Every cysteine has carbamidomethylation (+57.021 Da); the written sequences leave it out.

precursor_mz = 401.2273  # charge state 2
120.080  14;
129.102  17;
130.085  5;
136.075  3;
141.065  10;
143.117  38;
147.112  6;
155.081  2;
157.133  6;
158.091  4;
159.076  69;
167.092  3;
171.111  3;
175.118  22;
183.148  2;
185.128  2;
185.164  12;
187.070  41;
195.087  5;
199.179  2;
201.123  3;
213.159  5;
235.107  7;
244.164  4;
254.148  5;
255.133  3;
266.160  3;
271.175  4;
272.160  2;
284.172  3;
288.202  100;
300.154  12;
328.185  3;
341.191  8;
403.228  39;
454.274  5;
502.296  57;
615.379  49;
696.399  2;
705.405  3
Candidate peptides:
  DALVDLR (confidence 0.98)
PTMs: none
Backbone bonds with an ion: 5 of 6
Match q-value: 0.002
Source protein: Uncharacterized protein B0361.3 (B0361.3, Q7JPQ6)
Precursor neutral mass: 800.440 Da
Order taken from the database: D1-A2
Assignments:
y1 175.118
y2 288.202
y3 403.228
y4 502.296
y5 615.379
b2 187.070
b3 300.154
y1-17 158.091
y2-17 271.175
a2 159.076
a3 272.160
internal-AL-28 157.133
internal-AL 185.128
internal-LV-28 185.164
internal-LV 213.159
internal-LVD 328.185

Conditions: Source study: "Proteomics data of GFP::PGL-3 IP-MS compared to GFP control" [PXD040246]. The biological source of the sample is Caenorhabditis elegans. Experimental condition: material: embryos; treatment: heat stress (26 °C); extract: GFP-Trap immunoprecipitation. For digestion, trypsin was used. Mass spectrometer Orbitrap Exploris 480, fragmentation HCD.